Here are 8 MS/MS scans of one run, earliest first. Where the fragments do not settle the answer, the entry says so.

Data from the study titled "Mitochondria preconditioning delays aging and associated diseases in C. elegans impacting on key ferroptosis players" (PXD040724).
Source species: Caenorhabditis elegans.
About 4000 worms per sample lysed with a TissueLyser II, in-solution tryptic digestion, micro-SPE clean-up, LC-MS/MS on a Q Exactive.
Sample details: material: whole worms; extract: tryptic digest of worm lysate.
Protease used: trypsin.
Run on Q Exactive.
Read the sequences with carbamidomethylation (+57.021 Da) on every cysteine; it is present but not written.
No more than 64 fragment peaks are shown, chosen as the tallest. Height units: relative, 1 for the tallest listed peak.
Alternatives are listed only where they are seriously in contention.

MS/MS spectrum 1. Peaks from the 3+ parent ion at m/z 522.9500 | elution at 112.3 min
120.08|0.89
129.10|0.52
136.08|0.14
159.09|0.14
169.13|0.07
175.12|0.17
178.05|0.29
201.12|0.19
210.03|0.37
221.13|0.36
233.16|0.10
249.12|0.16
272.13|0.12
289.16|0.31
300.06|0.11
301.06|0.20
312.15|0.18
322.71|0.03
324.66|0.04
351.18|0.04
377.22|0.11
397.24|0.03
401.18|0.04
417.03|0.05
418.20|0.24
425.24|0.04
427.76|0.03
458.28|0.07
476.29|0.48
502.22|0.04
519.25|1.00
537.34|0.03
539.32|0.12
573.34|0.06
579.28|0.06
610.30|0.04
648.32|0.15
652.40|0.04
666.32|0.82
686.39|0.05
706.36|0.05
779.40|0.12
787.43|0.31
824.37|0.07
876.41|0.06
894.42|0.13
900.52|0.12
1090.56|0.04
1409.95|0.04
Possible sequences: {"TFKVPVDLFTENR picked at isotope +1": "99%"}
Chemical formula: C72H112N18O21
Cleavages seen: 11 of 12
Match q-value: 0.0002
From protein: Xaa-Pro dipeptidase (CELE_K12C11.1, O44995)
Species: Caenorhabditis elegans
Measured neutral mass: 1565.828 Da (M+1 peak)
Peaks accounted for: 120.08 = immonium F, 175.12 = y_1, 221.13 = a_2, 249.12 = b_2, 272.13 = y_2-NH3, 289.16 = y_2, 312.15 = internal PVD, 324.66 = y_5-H2O++, 377.22 = b_3, 401.18 = y_3-NH3, 418.20 = y_3, 425.24 = internal PVDL, 458.28 = b_4-H2O, 476.29 = b_4, 502.22 = y_4-NH3, 519.25 = y_4, 573.34 = b_5, 648.32 = y_5-H2O, 666.32 = y_5, 779.40 = y_6, 787.43 = b_7, 876.41 = y_7-H2O, 894.42 = y_7, 900.52 = b_8, 1090.56 = y_9

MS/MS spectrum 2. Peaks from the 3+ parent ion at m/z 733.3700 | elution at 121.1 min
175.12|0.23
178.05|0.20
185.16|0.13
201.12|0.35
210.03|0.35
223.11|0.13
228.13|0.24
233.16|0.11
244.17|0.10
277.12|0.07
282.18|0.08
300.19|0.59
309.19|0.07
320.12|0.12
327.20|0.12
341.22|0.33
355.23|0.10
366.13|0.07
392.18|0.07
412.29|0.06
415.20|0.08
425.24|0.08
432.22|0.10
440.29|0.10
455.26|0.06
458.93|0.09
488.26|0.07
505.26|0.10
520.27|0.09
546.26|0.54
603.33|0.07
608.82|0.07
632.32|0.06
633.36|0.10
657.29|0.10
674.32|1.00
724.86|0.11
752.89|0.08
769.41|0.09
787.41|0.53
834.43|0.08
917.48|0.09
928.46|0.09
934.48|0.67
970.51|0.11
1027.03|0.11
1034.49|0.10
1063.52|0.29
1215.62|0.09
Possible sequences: {"IKDYLLMEQEFIQNQER picked at isotope +1": "98%"}
Chemical formula: C97H153N25O31S
Cleavages seen: 9 of 16
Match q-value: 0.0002
From protein: Probable 26S proteasome regulatory subunit 4 (rpt-2, O16368)
Species: Caenorhabditis elegans
Measured neutral mass: 2197.088 Da (M+1 peak)
Peaks accounted for: 175.12 = y_1, 277.12 = internal EF, 392.18 = internal DYL, 415.20 = y_3-NH3, 432.22 = y_3, 505.26 = internal DYLL, 520.27 = b_4, 546.26 = y_4, 632.32 = b_10++, 633.36 = b_5, 657.29 = y_5-NH3, 674.32 = y_5, 787.41 = y_6, 934.48 = y_7, 1063.52 = y_8

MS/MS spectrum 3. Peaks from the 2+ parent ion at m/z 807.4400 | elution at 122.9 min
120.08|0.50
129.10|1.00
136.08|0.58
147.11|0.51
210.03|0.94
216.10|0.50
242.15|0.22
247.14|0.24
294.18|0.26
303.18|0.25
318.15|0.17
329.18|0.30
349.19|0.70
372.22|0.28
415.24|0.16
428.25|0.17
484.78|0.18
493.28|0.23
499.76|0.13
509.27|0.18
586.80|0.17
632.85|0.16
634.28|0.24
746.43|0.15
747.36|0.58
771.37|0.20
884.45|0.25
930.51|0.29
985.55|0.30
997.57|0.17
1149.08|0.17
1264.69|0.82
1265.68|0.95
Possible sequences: {"KGYPGLIIFDTNFK picked at isotope +1": "90%"}
Chemical formula: C78H117N17O20
Cleavages seen: 6 of 13
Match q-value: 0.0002
From protein: Protein Skeletor (CELE_F20D1.3, Q93535)
Species: Caenorhabditis elegans
Measured neutral mass: 1612.865 Da (M+1 peak)
Peaks accounted for: 120.08 = immonium F, 129.10 = y_1-H2O, 136.08 = immonium Y, 147.11 = y_1, 294.18 = y_2, 318.15 = internal GYP, 349.19 = b_3, 509.27 = y_4, 632.85 = y_11++, 771.37 = y_6, 884.45 = y_7, 1264.69 = y_11

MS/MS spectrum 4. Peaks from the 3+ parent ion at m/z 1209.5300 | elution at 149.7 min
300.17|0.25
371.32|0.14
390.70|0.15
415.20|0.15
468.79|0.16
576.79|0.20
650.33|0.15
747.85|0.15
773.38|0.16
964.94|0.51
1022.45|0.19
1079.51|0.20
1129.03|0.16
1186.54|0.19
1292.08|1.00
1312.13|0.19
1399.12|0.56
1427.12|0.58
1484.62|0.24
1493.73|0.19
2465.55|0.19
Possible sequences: {"LWDEDDGPDPDDVLDEGFTNNDGTFRLEGSER picked at isotope +1": "60%"}
Measured neutral mass: 3625.568 Da (M+1 peak)
Peaks accounted for: 300.17 = b_2, 415.20 = b_3, 747.85 = y_13++, 964.94 = y_17++, 1022.45 = y_18++, 1292.08 = y_23++

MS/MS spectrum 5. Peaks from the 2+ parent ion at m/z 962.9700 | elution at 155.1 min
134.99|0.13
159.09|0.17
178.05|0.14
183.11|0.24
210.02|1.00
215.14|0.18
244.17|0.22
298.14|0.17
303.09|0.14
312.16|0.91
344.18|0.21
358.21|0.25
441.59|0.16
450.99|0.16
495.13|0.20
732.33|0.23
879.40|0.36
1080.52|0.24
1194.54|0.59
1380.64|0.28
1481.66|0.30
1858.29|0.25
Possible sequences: {"VTEITWDSLFCDVNPK picked at isotope +1": "90%"}
Chemical formula: C86H130N20O28S
Cleavages seen: 7 of 15
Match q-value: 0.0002
From protein: Coronin-like protein cor-1 (cor-1, Q21624)
Species: Caenorhabditis elegans
Measured neutral mass: 1923.925 Da (M+1 peak)
Peaks accounted for: 159.09 = immonium W, 183.11 = b_2-H2O, 215.14 = internal IT, 244.17 = y_2, 312.16 = b_3-H2O, 344.18 = internal TEI, 358.21 = y_3, 732.33 = y_6, 879.40 = y_7, 1194.54 = y_10, 1380.64 = y_11, 1481.66 = y_12

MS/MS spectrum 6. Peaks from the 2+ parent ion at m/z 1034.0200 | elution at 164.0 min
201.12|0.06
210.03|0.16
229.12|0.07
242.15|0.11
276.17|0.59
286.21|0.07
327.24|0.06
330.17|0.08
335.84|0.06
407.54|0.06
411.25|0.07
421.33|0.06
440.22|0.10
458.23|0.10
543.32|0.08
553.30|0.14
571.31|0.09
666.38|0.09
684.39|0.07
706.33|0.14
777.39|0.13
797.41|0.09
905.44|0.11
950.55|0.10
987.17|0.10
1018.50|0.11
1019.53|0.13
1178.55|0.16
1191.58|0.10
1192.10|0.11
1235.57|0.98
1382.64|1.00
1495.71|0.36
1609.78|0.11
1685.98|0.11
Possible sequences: {"AGLSELLFGCIQASDIDTR picked at isotope +1": "99%"}
Chemical formula: C88H144N24O31S
Cleavages seen: 11 of 18
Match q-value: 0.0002
From protein: Actin-related protein 2 (arx-2, P53489)
Species: Caenorhabditis elegans
Measured neutral mass: 2066.025 Da (M+1 peak)
Peaks accounted for: 201.12 = internal LS, 229.12 = internal DI, 242.15 = b_3, 276.17 = y_2, 330.17 = internal LSE, 440.22 = b_5-H2O, 458.23 = b_5, 543.32 = a_6, 553.30 = b_6-H2O, 571.31 = b_6, 666.38 = b_7-H2O, 684.39 = b_7, 706.33 = y_6, 777.39 = y_7, 905.44 = y_8, 1018.50 = y_9, 1178.55 = y_10, 1235.57 = y_11, 1382.64 = y_12, 1495.71 = y_13

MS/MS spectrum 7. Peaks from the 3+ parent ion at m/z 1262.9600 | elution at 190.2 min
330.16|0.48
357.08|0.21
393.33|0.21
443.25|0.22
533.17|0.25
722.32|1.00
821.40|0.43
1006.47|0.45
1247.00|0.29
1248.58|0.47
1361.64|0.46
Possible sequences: {"SEIIIFDDSDVKSAVASAMLANFLNQGQVCTNATR picked at isotope +1": "55%"}
Measured neutral mass: 3785.858 Da (M+1 peak)
Peaks accounted for: 330.16 = b_3, 443.25 = b_4, 722.32 = y_6, 821.40 = y_7, 1006.47 = y_9, 1248.58 = y_11, 1361.64 = y_12

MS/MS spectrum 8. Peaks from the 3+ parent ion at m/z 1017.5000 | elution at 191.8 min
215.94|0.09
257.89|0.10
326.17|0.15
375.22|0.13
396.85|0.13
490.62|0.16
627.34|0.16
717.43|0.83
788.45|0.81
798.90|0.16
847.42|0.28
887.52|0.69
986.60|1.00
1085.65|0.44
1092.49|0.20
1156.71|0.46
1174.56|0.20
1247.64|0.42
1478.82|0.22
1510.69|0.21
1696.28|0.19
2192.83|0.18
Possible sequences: {"YKGEYCMFNDDIQGTAAVVVAGLLASTR picked at isotope +1": "50%", "YKGEYCMFN[+0.9840]DDIQGTAAVVVAGLLASTR": "5%"}
The 1 Da shift has two readings: isotope or deamidation.
Measured neutral mass: 3049.478 Da (M+1 peak)
Peaks accounted for under the best match: 717.43 = y_7, 788.45 = y_8, 887.52 = y_9, 986.60 = y_10, 1085.65 = y_11, 1156.71 = y_12